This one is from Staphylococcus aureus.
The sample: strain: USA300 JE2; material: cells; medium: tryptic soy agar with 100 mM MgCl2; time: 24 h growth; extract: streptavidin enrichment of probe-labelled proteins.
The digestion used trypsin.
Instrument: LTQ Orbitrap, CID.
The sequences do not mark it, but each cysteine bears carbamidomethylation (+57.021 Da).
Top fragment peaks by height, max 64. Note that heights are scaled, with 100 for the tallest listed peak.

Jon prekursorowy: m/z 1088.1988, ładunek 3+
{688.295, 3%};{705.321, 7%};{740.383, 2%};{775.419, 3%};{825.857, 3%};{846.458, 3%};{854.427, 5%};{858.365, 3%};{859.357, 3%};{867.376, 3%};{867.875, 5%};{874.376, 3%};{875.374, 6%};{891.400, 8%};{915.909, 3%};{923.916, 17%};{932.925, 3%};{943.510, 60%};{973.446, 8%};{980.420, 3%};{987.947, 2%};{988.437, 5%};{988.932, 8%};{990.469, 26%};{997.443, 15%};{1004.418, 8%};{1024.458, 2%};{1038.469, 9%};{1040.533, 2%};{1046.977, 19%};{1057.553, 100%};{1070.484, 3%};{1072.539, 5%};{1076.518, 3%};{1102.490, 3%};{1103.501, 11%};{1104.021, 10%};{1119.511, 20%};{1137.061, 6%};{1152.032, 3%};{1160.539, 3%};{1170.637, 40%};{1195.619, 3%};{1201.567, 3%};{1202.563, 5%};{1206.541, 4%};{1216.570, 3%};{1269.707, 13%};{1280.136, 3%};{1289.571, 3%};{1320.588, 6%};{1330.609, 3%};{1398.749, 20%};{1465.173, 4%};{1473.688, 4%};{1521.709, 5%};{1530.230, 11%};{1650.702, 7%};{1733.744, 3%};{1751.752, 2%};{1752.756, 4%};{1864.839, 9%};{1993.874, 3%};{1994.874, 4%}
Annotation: 688.295: b(6)-NH3 | 705.321: b(6) | 775.419: y(7) | 846.458: y(8) | 874.376: b(7)-NH3 | 891.400: b(7) | 943.510: y(9) | 973.446: b(8)-NH3 | 990.469: b(8) | 1040.533: y(10)-NH3 | 1057.553: y(10) | 1072.539: y(20)²⁺ | 1102.490: b(9)-NH3 | 1119.511: b(9) | 1137.061: y(21)²⁺ | 1170.637: y(11) | 1206.541: b(10) | 1269.707: y(12) | 1320.588: b(11) | 1398.749: y(13) | 1650.702: b(14) | 1733.744: b(15)-H2O | 1751.752: b(15) | 1752.756: b(15) 13C | 1864.839: b(16) | 1993.874: b(17) | 1994.874: b(17) 13C
Top candidate: QYINGEWVESNSNETIEVINPATEEVIGK
Estimated confidence: confident
Mods: none; Chemical formula: C142H220N36O52; Monoisotopic mass: 3261.5677 Da; Precursor mass error: +2.1 ppm; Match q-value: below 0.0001; Protein's organism: Staphylococcus aureus; Observed mass: 3261.575 Da